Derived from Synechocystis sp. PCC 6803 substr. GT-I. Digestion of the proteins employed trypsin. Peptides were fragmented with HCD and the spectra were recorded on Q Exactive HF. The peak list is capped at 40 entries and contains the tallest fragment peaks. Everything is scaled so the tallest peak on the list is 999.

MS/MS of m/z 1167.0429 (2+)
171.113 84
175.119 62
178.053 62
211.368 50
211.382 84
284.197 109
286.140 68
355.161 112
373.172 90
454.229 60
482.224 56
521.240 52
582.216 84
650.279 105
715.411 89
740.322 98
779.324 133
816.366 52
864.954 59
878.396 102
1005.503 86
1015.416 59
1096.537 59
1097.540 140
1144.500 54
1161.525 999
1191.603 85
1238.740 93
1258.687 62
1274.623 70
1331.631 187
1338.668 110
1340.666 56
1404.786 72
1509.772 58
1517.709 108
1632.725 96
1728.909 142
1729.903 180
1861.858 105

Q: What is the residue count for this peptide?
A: Residues: 20.

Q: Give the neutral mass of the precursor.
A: 2332.071 Da, calculated as (m/z − 1.00728) × 2.

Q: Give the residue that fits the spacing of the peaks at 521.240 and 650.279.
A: The separation is 129.039, consistent with glutamate (E) at residue mass 129.043.

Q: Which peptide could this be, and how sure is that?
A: VADSVTQDWGIPWVEENMEK
Certainty: confident, 99%
Other candidates: n/a

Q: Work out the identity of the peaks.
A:
b2 171.113
b3 286.140
b4-18 355.161
b4 373.172
b5-18 454.229
y4 521.240
y5 650.279
y6 779.324
b8 816.366
y7 878.396
y9-17 1144.500
y9 1161.525
y11 1331.631
y12 1517.709
y13 1632.725
y15 1861.858

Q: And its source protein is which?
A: Uncharacterized protein (sll7090, Q6ZEA8), residues 596 to 615.

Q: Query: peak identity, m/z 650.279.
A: m/z 650.279 is y5: the last 5 residues (ENMEK), charge 1+.